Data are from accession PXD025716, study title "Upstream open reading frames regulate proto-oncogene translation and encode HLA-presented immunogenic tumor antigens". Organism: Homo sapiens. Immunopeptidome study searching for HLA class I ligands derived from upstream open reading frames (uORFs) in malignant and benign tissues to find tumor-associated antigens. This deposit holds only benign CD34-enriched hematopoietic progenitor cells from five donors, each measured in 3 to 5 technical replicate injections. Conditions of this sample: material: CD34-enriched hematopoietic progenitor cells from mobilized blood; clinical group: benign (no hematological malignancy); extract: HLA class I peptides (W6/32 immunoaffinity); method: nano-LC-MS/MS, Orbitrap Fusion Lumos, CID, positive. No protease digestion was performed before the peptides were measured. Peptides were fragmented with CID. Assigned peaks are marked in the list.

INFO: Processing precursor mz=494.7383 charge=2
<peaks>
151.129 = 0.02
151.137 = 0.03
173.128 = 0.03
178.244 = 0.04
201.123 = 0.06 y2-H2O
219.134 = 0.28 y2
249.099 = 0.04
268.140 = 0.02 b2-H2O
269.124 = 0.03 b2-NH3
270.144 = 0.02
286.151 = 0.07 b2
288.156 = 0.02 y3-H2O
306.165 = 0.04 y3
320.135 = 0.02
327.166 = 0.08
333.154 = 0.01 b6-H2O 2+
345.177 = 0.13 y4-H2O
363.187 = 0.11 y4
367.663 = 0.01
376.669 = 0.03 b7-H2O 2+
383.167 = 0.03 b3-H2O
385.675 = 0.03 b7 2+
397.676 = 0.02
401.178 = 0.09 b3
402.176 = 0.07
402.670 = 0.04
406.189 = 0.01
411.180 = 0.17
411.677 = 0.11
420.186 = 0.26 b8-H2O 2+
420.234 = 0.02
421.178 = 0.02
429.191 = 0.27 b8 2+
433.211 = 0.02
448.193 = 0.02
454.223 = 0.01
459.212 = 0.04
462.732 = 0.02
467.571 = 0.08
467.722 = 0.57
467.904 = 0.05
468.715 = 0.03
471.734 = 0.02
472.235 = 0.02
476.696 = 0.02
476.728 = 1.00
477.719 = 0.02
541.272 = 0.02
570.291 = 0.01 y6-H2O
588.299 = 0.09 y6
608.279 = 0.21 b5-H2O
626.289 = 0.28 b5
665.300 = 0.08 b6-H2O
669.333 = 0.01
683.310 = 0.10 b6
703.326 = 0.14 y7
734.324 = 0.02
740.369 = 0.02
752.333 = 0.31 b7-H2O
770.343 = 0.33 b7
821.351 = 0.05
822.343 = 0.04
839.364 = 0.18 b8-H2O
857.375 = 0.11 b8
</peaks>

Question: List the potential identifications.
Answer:
#1 ERDPQGSSL [0.99]

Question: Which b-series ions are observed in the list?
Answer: b2, b3, b5, b6, b7 and b8.